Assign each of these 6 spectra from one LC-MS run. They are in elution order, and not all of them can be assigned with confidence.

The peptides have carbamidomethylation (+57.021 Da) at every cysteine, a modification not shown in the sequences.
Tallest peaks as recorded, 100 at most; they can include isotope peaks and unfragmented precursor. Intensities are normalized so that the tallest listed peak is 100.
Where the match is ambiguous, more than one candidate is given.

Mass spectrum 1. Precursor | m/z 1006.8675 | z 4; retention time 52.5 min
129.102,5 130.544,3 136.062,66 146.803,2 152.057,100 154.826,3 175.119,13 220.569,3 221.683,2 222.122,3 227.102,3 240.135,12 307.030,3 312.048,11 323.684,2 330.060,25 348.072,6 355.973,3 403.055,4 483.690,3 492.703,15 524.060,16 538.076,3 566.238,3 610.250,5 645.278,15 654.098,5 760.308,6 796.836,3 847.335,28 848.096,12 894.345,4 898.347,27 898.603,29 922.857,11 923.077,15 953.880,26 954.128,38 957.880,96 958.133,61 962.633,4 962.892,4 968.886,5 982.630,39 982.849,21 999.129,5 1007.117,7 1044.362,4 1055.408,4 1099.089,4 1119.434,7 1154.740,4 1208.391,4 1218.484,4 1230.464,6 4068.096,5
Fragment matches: y1+ +R = 175.119; y5+ = 645.278; y6+ +D = 760.308; y7+ +S = 847.335; y8++ +H = 492.703; y9++ +F = 566.238; y10+ +S = 1218.484; y16++ = 968.886; y19++ +GED = 1119.434; b2+ +(pyro)-QK = 240.135; y8-H2O++ = 483.690; b2-H2O+ = 222.122
Best candidate: (pyro)-QKPES(ph)DDDS(ph)DRENKGEDTEMQNDSFHSDSHMDR
Match confidence: more likely than not
Alternative assignments: (pyro)-QKPESDDDS(ph)DRENKGEDT(ph)EMQNDSFHSDSHMDR, less likely

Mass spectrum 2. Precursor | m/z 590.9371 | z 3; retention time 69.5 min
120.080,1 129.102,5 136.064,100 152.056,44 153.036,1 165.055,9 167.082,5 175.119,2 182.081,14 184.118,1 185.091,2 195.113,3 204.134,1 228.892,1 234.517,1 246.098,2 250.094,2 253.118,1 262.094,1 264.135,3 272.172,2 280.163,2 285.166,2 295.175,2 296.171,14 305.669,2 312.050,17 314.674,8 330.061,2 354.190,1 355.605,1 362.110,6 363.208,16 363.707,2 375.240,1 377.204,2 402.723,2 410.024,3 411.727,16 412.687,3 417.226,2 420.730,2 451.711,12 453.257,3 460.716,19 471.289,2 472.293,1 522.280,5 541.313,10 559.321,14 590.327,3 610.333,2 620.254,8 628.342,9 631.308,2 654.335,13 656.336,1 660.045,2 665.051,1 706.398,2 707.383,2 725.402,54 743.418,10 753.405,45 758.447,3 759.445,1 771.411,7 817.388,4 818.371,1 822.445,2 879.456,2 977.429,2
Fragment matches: y1+ +R = 175.119; y3+ +LS = 375.240; y5+ +PS = 559.321; y5++ = 280.163; y8++ +PPS(ph) = 460.716; b3+ +YPR = 417.226; y5-H2O+ = 541.313; y6-H3PO4+ = 628.342; y6-H3PO4++ = 314.674; y7-H3PO4+ = 725.402; y8-H3PO4+ = 822.445; y8-H3PO4++ = 411.727; y8-H2O++ = 451.711; y11-H2O++ = 620.254; b6-H3PO4+ = 654.335; b7-H3PO4+ = 753.405; b7-H3PO4++ = 377.204; int(PS-H2O) = 167.082; int(PS) = 185.091; int(PP) = 195.113; int(PPS(ph)) = 362.110
Best candidate: YPRPAS(ph)VPPS(ph)PSLSR
Match confidence: highly likely
Theoretical neutral mass: 1769.7903 Da | Matched intensity: 43% | Cleavages seen: 5 of 14

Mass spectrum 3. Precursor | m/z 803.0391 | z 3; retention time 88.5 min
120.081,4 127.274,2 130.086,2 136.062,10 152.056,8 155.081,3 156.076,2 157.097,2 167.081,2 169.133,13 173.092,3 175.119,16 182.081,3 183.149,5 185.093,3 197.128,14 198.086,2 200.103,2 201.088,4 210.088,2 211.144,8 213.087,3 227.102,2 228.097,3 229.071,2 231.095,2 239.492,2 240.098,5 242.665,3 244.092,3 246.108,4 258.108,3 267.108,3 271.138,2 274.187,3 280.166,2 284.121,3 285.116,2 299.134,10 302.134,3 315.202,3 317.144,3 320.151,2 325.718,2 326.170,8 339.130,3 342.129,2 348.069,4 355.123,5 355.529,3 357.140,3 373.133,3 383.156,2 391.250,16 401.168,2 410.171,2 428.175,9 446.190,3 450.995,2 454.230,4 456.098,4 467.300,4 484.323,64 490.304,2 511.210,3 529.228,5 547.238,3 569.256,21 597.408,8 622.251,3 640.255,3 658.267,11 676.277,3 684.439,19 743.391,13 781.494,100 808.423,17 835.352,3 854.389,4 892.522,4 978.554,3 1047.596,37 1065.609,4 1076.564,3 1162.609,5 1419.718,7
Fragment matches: y1+ +R = 175.119; y2+ +V = 274.187; y4+ +PL = 484.323; y4++ = 242.665; y5+ +L = 597.408; y6+ +S = 684.439; y7+ +P = 781.494; y7++ = 391.250; b3+ +SGT = 246.108; b4+ +A = 317.144; b5+ +E = 446.190; b6+ +T = 547.238; b7+ +E = 676.277; y4-NH3+ = 467.300; y8-NH3+ = 892.522; y10-H3PO4+ = 1065.609; b3-H2O+ = 228.097; b4-H2O+ = 299.134; b5-H2O+ = 428.175; b6-H2O+ = 529.228; b7-H2O+ = 658.267; b9-H2O+ = 854.389; int(TA-H2O) = 155.081; int(PS-CO) = 157.097; int(PS-H2O) = 167.081; int(PV-CO) = 169.133; int(TA) = 173.092; int(LP-CO) = 183.149; int(PS) = 185.093; int(PV) = 197.128; int(AE) = 201.088; int(LP) = 211.144; int(ET-H2O) = 213.087; int(EP) = 227.102; int(ET) = 231.095; int(EQ-H2O) = 240.098; int(QD) = 244.092; int(EQ) = 258.108; int(TAE-H2O) = 284.121; int(TAE) = 302.134; int(EPV) = 326.170; int(EQD-H2O) = 355.123; int(EQD) = 373.133; int(PVEQ) = 454.230; int(PVEQD) = 569.256
Best candidate: SGTAETEPVEQDSS(ph)QPSLPLVR
Match confidence: more likely than not
Alternative assignments: SGTAETEPVEQDS(ph)SQPSLPLVR, less likely

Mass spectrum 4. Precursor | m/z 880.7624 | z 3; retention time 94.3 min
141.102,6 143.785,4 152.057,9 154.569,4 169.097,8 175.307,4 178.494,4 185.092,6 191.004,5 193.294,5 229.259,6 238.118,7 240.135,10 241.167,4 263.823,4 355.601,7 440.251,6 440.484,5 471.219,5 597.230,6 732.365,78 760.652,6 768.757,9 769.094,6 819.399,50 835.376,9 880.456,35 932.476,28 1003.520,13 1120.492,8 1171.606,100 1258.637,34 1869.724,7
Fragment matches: y7+ = 732.365; y8+ +S = 819.399; y9+ +L = 932.476; y10+ +A = 1003.520; y12+ +PA = 1171.606; y13+ +S = 1258.637; b5+ = 597.230; b10-H2O+ = 1120.492; int(PA-CO) = 141.102; int(PA) = 169.097; int(SP) = 185.092; int(PAA) = 240.135; int(PAALS) = 440.251; int(DLNQ) = 471.219
Best candidate: KS(ph)SVDLNQVSMLSPAALSPASSSQR
Match confidence: about even
Alternative assignments: KSS(ph)VDLNQVSMLSPAALSPASSSQR, less likely; KSSVDLNQVS(ph)MLSPAALSPASSSQR, less likely

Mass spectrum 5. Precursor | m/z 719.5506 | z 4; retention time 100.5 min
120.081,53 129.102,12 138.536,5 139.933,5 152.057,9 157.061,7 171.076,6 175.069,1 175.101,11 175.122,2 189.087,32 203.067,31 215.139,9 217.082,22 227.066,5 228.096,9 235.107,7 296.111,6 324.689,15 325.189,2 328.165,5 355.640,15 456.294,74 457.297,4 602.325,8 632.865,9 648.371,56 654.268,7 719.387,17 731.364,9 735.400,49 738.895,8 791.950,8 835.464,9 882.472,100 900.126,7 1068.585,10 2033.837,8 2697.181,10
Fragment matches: y6+ = 648.371; y6++ = 324.689; y7+ +S = 735.400; y8+ +F = 882.472; b2+ +SE = 217.082; y1-H2O+ = 129.102; a2+ = 189.087; int(DS-CO) = 175.069; int(DS) = 203.067; int(FS) = 235.107; imm(F) = 120.081; y6++ iso1 = 325.189
Best candidate: SEDDS(ph)AKFDSNEEDSASVFSPSFGLK
Match confidence: less likely
Alternative assignments: SEDDSAKFDS(ph)NEEDSASVFSPSFGLK, less likely; SEDDSAKFDSNEEDS(ph)ASVFSPSFGLK, less likely

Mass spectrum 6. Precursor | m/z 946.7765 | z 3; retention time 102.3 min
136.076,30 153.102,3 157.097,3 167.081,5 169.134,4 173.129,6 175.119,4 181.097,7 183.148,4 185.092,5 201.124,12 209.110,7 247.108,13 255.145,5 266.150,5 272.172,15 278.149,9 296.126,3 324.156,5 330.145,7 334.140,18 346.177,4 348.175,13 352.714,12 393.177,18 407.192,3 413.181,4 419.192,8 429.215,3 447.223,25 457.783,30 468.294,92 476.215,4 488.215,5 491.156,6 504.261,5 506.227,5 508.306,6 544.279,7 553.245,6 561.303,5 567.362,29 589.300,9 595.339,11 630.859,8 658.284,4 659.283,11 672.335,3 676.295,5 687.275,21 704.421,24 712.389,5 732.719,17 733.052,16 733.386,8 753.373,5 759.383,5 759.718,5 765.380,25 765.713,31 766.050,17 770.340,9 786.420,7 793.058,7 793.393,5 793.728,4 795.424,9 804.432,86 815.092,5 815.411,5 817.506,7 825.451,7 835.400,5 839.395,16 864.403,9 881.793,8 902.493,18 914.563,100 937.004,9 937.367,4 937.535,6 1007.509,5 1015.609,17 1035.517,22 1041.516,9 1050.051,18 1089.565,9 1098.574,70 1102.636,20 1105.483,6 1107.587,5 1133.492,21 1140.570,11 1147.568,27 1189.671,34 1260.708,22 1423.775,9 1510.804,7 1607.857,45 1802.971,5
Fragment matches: y1+ +R = 175.119; y2+ +P = 272.172; y4+ +PV = 468.294; y5+ +V = 567.362; y6+ +H = 704.421; y6++ = 352.714; y7+ +L = 817.506; y8+ +P = 914.563; y8++ = 457.783; y9+ +T = 1015.609; y9++ = 508.306; y10+ +S = 1102.636; y11+ +S = 1189.671; y11++ = 595.339; y12+ +A = 1260.708; y12++ = 630.859; y13+ +Y = 1423.775; y13++ = 712.389; y14+ +S = 1510.804; y15+ +P = 1607.857; y15++ = 804.432; y17++ +PV = 902.493; y21++ = 1147.568; b2+ +IS = 201.124; y2-NH3+ = 255.145; y15-H2O++ = 795.424; y18-H3PO4++ = 937.004; y19-H2O++ = 1041.516; y20-H3PO4++ = 1050.051; y21-H3PO4++ = 1098.574; b3-H2O+ = 346.177; b4-H3PO4+ = 447.223; b5-H3PO4+ = 544.279; b8-H3PO4+ = 937.367; b10-H3PO4+ = 1133.492; a2+ = 173.129; int(PS-CO) = 157.097; int(PS-H2O) = 167.081; int(PS) = 185.092; int(PPE) = 324.156; int(PSYA) = 419.192; int(PPES(ph)) = 491.156; int(PSYAS) = 506.227; int(PPES(ph)PV) = 687.275; imm(Y) = 136.076
Best candidate: ISYT(ph)PPES(ph)PVPSYASSTPLHVPVPR
Match confidence: highly likely
Theoretical neutral mass: 2837.3078 Da | Matched intensity: 66% | Cleavages seen: 17 of 24

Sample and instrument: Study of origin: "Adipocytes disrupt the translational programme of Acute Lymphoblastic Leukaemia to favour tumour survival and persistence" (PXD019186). Biological source: Homo sapiens. Experimental condition: strain: Nalm-6; material: leukaemia cells isolated from co-culture; health: acute lymphoblastic leukaemia; medium: RPMI 1640 with 10% FBS; extract: phosphopeptides (TiO2 enrichment). Enzyme: trypsin. Tandem mass spectra were obtained on Q Exactive.